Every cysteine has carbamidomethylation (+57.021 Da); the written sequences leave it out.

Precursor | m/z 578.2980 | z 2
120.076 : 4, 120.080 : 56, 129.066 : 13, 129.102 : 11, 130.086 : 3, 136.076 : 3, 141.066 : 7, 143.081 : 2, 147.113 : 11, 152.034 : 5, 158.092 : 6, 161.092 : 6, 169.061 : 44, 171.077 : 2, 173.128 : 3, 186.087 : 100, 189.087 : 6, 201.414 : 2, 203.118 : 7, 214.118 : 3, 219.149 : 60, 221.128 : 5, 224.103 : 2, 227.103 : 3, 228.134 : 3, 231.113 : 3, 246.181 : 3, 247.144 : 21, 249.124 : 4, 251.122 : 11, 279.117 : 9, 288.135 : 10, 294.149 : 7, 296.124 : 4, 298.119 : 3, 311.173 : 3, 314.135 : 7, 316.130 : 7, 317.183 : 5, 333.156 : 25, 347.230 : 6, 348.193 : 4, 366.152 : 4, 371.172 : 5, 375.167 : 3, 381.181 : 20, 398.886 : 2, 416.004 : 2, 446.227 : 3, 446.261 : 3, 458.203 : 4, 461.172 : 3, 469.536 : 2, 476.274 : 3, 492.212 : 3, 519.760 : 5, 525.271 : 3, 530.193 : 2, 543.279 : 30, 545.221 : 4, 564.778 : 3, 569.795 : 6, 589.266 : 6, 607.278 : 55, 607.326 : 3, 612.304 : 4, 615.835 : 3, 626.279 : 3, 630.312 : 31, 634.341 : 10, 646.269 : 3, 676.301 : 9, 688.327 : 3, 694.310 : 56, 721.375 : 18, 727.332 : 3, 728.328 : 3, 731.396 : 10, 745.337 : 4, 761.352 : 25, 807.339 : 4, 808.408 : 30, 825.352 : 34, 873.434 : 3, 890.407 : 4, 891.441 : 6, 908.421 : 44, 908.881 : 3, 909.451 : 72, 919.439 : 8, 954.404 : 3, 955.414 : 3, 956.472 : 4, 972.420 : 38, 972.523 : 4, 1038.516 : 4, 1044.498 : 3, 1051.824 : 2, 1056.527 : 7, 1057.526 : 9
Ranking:
* VFTSSGTETVK (near certain, 99%)
PTMs: none | Formula: C50H82N12O19 | Precursor mass error: -0.4 ppm | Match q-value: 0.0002 | Measured neutral mass: 1154.581 Da
Peak assignments: F immonium (120.080), y1-H2O (129.102), y1-NH3 (130.086), y1 (147.113), a2 (219.149), y2 (246.181), b2 (247.144), y3 (347.230), b3 (348.193), y9-H2O²⁺ (446.227), y4 (476.274), y10-H2O²⁺ (519.760), y6 (634.341), y7 (721.375), y8 (808.408), y9-H2O (891.441), y9 (909.451), y10-H2O (1038.516), y10 (1056.527), y10+i (1057.526)
Probably co-isolated: GQFMSPESM(+15.99)K (2+), giving b2 (186.087), y2 (294.149), b3 (333.156), y3 (381.181), y5 (607.278), y6 (694.310), y7 (825.352), y8 (972.420)

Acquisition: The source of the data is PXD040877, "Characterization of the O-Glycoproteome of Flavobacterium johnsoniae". The sample under study is from Flavobacterium johnsoniae UW101. Peptides were generated by digestion with trypsin. MS instrument: Orbitrap Fusion Lumos.